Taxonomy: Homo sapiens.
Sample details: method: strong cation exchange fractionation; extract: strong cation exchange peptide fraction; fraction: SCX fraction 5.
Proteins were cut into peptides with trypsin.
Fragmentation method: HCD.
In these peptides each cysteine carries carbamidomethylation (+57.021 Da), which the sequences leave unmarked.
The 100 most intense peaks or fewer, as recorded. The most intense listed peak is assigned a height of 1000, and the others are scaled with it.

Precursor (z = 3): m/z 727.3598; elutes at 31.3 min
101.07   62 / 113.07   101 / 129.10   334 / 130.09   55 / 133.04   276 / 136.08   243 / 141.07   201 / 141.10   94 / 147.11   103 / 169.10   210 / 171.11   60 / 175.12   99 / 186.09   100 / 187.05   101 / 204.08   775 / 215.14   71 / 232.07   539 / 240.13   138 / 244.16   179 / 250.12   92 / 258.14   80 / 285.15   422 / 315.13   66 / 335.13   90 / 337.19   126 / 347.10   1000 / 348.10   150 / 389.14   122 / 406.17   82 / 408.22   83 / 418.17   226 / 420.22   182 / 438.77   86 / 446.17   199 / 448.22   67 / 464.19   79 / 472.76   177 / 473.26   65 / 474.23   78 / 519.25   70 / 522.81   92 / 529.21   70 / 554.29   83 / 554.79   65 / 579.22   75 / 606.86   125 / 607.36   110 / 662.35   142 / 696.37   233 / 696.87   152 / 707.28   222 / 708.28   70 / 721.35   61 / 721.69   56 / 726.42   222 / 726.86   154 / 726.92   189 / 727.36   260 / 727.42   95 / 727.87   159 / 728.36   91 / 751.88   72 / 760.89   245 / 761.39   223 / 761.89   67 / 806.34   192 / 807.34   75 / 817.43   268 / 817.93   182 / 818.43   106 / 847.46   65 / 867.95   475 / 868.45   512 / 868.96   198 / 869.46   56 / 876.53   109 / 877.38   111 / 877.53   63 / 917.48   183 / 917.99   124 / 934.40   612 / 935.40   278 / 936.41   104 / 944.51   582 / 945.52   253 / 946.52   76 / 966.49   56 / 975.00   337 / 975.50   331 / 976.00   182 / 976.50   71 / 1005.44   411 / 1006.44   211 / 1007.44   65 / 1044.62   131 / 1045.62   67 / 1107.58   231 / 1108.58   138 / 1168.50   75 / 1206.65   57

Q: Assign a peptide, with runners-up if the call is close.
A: CADVTLEGQVYPGKGGGSKEK [very strong, 99%]

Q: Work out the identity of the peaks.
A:
- 147.11: y1
- 662.35: y7
- 847.46: y9
- 944.51: y10
- 472.76: y10^2
- 1107.58: y11
- 554.29: y11^2
- 1206.65: y12
- 696.37: y14^2
- 760.89: y15^2
- 817.43: y16^2
- 867.95: y17^2
- 917.48: y18^2
- 975.00: y19^2
- 232.07: b2
- 347.10: b3
- 446.17: b4
- 129.10: y1-H2O
- 130.09: y1-NH3
- 258.14: y2-H2O
- 751.88: y15-H2O^2
- 529.21: b5-H2O
- 133.04: a1
- 204.08: a2
- 418.17: a4
- 721.35: prec-H2O^3
- 727.36: prec^3
- 186.09: int(GQ)
- 215.14: int(TL)
- 285.15: int(GQV)
- 315.13: int(EGQ)
- 448.22: int(GQVY)
- 101.07: immonium Q
- 136.08: immonium Y
- 348.10: b3 isotope
- 473.26: y10^2 isotope
- 554.79: y11^2 isotope
- 696.87: y14^2 isotope
- 721.69: prec-H2O^3 isotope
- 761.39: y15^2 isotope
- 761.89: y15^2 2nd isotope
- 817.93: y16^2 isotope
- 818.43: y16^2 2nd isotope
- 868.45: y17^2 isotope
- 868.96: y17^2 2nd isotope
- 869.46: y17^2 3rd isotope
- 917.99: y18^2 isotope
- 945.52: y10 isotope
- 946.52: y10 2nd isotope
- 975.50: y19^2 isotope
- 976.00: y19^2 2nd isotope
- 976.50: y19^2 3rd isotope
- 1108.58: y11 isotope

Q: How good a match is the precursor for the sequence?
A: Calc. m/z 727.3599, error -0.2 ppm.

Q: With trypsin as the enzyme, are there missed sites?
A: 2; cleavage was missed after K14 and K19.